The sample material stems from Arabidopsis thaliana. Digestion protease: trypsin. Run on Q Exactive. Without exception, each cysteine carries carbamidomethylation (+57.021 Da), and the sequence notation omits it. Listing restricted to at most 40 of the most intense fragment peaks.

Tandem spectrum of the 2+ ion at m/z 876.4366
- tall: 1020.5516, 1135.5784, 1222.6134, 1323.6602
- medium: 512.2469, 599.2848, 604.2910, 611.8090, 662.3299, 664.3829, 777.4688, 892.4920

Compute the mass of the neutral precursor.
Neutral mass: 1750.859 Da; formula: (m/z − 1.00728) × 2.

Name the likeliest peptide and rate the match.
(-17.03)-QGLFTSDQDLFVDKR (confidence 99%)

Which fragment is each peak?
1222.6134 is y10 | 1323.6602 is y11 | 1135.5784 is y9 | 1020.5516 is y8 | 777.4688 is y6 | 892.4920 is y7 | 662.3299 is y11(2+) | 664.3829 is y5 | 611.8090 is y10(2+) | 599.2848 is b6-H2O